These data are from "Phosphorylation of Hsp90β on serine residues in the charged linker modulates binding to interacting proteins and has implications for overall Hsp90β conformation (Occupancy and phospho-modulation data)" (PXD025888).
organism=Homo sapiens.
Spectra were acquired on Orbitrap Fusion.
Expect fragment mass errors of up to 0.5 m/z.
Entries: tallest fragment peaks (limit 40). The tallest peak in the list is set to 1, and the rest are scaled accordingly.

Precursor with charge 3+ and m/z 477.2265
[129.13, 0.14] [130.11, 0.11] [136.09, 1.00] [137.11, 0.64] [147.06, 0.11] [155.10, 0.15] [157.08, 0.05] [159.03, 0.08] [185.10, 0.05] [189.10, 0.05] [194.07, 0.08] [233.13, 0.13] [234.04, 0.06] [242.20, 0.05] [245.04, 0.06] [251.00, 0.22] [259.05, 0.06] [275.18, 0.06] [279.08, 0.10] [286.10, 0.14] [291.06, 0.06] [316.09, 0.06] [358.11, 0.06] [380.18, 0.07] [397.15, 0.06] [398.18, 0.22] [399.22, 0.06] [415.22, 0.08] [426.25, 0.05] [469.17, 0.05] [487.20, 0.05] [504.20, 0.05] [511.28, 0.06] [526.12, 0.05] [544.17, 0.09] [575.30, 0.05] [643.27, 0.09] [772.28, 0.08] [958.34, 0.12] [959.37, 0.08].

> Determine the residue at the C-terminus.
The residue is lysine (K).

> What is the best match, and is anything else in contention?
YDGK[Label:13C(6)15N(2)]WEVEEMK[Label:13C(6)15N(2)] - 99%

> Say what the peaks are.
- 155.10: y1
- 286.10: y2
- 415.22: y3
- 544.17: y4
- 643.27: y5
- 772.28: y6
- 958.34: y7
- 279.08: b2
- 397.15: y3-H2O
- 398.18: y3-NH3
- 526.12: y4-H2O
- 251.00: a2
- 136.09: Imm-Y
- 159.03: Imm-W
- 399.22: y3-NH3 isotope
- 959.37: y7 isotope

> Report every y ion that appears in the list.
y1, y2, y3, y4, y5, y6 and y7.

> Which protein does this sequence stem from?
Calnexin (CANX, P27824), residues 100 to 110.

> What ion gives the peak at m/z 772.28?
Ion: y6. m/z: 772.28. Corresponds to the last 6 residues (EVEEMK), charge 1+.

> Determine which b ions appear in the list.
b2.